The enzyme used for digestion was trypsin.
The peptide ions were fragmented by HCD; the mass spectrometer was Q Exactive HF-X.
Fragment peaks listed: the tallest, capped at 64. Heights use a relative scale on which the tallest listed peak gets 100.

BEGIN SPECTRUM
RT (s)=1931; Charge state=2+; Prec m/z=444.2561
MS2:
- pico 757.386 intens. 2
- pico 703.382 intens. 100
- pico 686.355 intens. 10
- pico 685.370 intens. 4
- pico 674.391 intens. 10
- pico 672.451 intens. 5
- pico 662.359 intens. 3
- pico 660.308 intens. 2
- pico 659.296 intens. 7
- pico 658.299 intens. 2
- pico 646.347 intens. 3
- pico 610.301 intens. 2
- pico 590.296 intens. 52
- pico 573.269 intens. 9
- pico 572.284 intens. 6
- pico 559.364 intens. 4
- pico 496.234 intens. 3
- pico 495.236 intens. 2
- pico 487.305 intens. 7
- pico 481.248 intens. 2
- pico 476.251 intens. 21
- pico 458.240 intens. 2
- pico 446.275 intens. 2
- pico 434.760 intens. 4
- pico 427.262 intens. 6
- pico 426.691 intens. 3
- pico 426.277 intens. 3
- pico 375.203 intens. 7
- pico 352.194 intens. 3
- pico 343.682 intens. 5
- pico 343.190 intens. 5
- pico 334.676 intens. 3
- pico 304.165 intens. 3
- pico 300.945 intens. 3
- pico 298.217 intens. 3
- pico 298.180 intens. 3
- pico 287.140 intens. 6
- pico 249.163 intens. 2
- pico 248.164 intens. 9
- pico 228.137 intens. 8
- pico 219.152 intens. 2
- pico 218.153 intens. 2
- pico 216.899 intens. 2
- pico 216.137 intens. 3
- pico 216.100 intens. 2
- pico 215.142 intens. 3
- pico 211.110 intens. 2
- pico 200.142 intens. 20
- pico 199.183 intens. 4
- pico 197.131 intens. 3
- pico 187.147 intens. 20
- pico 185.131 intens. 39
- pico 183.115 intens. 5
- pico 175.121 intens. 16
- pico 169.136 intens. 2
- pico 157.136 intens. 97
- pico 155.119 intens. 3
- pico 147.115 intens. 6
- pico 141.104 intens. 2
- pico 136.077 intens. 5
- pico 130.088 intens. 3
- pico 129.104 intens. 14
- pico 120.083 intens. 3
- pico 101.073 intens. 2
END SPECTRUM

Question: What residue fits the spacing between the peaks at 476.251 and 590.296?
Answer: Peak-to-peak difference 114.045; matches asparagine (N), residue mass 114.043.

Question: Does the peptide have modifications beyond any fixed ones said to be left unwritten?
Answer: No, there is none to report.

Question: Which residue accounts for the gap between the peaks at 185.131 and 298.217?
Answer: The difference is 113.086, which corresponds to leucine or isoleucine (L/I), residue mass 113.084.

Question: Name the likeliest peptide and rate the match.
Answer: AILNTAER
Confidence in the match: 99%

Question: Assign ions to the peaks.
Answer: 157.14 (a2); 175.12 (y1); 185.13 (b2); 200.14 (int(LN-CO)); 216.10 (int(NT)); 228.14 (int(LN)); 287.14 (y2-NH3); 298.22 (b3); 304.17 (y2); 343.19 (y6-H2O 2+); 343.68 (y6-NH3 2+); 352.19 (y6 2+); 375.20 (y3); 458.24 (y4-H2O); 476.25 (y4); 572.28 (y5-H2O); 573.27 (y5-NH3); 590.30 (y5); 685.37 (y6-H2O); 686.36 (y6-NH3); 703.38 (y6)